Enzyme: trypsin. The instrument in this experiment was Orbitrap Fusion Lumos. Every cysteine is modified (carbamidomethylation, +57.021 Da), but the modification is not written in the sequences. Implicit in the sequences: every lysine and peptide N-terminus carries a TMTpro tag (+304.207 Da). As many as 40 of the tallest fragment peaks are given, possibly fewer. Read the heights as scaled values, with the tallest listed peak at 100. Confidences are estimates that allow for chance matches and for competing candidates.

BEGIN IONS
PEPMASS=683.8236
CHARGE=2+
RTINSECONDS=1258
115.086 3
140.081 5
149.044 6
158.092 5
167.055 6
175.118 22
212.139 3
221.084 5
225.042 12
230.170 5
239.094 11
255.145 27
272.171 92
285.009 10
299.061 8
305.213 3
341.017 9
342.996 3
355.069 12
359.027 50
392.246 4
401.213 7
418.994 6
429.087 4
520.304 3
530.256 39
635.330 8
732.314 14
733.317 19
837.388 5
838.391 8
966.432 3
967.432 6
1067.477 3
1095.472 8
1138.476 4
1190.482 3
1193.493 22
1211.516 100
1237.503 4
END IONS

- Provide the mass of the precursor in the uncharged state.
  In daltons, 1365.633, from (m/z − 1.00728) × 2.

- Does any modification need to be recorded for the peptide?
  No modification to report.

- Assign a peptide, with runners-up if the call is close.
    SQDSDEEPR (prob. 0.99)

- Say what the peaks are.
  - y1, 175.12
- y2, 272.17
- y3, 401.21
- y4, 530.26
- y6, 732.31
- b1, 392.25
- b2, 520.30
- b3, 635.33
- b5, 837.39
- b6, 966.43
- b7, 1095.47
- y1-NH3, 158.09
- y2-NH3, 255.15
- a7, 1067.48
- tag ion, 305.21

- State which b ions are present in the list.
  b1, b2, b3, b5, b6 and b7.

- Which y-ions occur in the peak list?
  y1, y2, y3, y4 and y6.

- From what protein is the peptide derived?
  Bromodomain-containing protein 8 (Brd8, Q8R3B7), residues 614 to 622.